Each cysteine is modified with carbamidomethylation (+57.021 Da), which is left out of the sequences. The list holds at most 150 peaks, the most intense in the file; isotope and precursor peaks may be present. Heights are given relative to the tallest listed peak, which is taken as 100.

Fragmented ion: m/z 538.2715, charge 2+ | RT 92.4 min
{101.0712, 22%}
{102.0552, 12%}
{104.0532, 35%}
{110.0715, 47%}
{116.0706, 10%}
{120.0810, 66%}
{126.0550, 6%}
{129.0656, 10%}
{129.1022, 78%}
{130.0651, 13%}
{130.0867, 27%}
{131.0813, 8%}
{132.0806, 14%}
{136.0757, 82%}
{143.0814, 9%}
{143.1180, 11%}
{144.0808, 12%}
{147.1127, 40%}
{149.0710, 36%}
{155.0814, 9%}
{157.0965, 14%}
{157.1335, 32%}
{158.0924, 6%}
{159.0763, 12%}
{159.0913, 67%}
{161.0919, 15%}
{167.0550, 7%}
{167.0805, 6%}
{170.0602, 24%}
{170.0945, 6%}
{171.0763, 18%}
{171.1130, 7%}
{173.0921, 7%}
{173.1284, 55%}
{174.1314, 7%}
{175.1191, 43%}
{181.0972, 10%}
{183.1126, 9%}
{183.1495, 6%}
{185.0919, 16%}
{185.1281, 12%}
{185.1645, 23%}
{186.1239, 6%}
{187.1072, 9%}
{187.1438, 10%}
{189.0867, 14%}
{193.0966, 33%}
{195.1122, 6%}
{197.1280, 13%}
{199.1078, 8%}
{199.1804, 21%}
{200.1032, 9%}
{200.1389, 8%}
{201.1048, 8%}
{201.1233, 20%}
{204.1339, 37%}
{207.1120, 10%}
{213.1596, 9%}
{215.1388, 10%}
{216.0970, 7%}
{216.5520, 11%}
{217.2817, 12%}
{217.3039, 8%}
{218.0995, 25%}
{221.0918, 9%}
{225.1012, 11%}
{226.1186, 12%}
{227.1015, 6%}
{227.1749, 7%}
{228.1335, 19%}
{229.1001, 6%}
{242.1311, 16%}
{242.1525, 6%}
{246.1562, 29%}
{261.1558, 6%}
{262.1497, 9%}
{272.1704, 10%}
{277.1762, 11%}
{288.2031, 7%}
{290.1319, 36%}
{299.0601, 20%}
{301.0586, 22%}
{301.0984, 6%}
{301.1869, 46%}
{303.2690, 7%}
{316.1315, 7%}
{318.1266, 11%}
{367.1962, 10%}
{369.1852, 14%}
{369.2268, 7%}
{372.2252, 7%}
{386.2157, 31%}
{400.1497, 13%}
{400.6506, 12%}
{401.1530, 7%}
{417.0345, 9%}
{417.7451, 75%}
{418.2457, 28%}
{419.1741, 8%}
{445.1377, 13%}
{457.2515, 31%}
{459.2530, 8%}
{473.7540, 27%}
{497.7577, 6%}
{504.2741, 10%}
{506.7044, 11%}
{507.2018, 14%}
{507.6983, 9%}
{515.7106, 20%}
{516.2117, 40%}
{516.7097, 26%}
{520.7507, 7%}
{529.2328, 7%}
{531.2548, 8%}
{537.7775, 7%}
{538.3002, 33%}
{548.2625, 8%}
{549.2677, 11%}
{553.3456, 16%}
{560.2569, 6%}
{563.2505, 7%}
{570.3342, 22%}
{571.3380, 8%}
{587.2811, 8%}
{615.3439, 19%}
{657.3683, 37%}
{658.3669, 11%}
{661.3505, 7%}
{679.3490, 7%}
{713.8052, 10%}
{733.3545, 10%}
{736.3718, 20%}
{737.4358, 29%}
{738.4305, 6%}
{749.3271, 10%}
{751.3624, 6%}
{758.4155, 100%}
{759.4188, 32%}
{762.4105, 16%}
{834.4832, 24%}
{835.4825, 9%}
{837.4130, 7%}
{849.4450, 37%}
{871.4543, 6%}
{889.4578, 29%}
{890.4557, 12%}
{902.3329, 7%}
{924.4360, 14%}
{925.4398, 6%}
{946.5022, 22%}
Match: WMTSLAPNR
Certainty: near certain
Mass error: +0.4 ppm
Backbone bonds with an ion: 7 of 8
Observed mass: 1074.528 Da
Order taken from the database: P7-N8
Marked peaks: 175.1191 [y1+ +R], 386.2157 [y3+ +PN], 457.2515 [y4+ +A], 570.3342 [y5+ +L], 657.3683 [y6+ +S], 758.4155 [y7+ +T], 889.4578 [y8+ +M], 318.1266 [b2+ +WM], 419.1741 [b3+ +T], 158.0924 [y1-NH3+], 369.1852 [y3-NH3+], 290.1319 [a2+], 104.0532 [immonium M], 159.0913 [immonium W], 571.3380 [y5+ M+1], 658.3669 [y6+ M+1], 759.4188 [y7+ M+1], 890.4557 [y8+ M+1]

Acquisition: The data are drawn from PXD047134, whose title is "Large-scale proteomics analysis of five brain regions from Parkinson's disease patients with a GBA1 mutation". The analysed material came from Homo sapiens. Recorded for this sample: material: brain tissue; clinical group: control. Cleaved with trypsin. Data were collected with HCD fragmentation on Q Exactive HF.